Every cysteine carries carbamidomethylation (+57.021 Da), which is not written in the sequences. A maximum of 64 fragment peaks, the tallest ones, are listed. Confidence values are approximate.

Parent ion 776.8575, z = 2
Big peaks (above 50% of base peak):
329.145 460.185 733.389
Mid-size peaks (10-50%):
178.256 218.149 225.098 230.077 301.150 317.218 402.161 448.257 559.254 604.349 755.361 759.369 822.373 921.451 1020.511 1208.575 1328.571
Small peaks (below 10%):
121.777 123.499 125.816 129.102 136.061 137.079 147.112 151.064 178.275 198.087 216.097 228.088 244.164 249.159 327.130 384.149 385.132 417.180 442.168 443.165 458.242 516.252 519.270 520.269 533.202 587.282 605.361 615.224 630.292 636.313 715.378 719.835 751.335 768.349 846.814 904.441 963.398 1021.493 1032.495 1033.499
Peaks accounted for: 147.112 -> y1 +K, 636.313 -> y5, 751.335 -> y6 +D, 822.373 -> y7 +A, 921.451 -> y8 +V, 1020.511 -> y9 +V, 1208.575 -> y11 +GM, 719.835 -> y13++ +TE, 216.097 -> b2 +(carb)-AT, 402.161 -> b4 +EG, 533.202 -> b5 +M, 129.102 -> y1-H2O, 198.087 -> b2-H2O, 327.130 -> b3-H2O, 384.149 -> b4-H2O, 768.349 -> p-NH3++
Possible peptides:
* (carb)-ATEGMVVADKNCSK (0.80)
Precursor neutral mass: 1551.700 Da

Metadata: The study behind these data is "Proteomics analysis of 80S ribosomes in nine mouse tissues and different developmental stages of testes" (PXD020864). Sample organism: Mus musculus. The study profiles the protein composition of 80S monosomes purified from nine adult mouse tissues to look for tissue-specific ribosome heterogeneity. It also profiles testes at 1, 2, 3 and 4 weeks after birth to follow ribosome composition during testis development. Conditions of this sample: material: liver; time: adult; extract: 80S ribosome (monosome) proteins. The digesting enzyme was trypsin. Instrument: Orbitrap Fusion Lumos; fragmentation: HCD.